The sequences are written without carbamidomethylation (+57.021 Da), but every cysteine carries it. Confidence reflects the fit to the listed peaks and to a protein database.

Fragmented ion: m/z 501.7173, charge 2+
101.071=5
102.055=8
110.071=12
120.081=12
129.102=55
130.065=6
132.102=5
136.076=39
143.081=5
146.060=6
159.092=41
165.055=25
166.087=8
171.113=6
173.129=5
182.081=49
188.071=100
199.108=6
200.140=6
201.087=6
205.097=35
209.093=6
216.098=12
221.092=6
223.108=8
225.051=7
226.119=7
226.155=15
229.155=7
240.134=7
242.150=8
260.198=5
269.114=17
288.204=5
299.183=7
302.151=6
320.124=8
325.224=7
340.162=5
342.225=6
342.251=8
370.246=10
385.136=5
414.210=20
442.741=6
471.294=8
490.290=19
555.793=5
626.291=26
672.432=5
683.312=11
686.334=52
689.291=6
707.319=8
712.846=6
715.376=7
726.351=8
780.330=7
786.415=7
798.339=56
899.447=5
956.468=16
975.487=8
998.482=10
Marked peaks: 143.081 [b2]; 159.092 [immonium W]; 205.097 [y1]; 299.183 [b3]; 320.124 [y2]; 385.136 [internal DPDG]; 414.210 [b4]; 626.291 [b6]; 683.312 [b7]; 780.330 [b8-H2O]; 798.339 [b8]
Possible identities:
1. AARDPDGDW (near certain, 99%)
Calculated mass: 1001.4203 Da
Explained intensity: 24%
Backbone bonds with an ion: 6 of 8
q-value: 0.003
Precursor neutral mass: 1001.420 Da

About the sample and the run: Sample from Caenorhabditis elegans. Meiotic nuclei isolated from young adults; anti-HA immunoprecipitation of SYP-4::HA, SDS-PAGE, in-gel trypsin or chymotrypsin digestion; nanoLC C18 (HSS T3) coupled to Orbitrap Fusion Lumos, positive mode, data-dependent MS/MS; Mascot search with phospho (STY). Sample details: strain: syp-4::ha(ie29); gfp::cosa-1(meIs8); genotype: HA-tagged SYP-4, GFP-tagged COSA-1; material: meiotic nuclei from germline; time: young adult (48 hours after L1); medium: peptone-enriched nematode growth medium with E. coli OP50; treatment: bait: anti-HA antibody (SYP-4::HA); extract: anti-HA immunoprecipitation, in-gel digestion. Protein digestion was performed with chymotrypsin.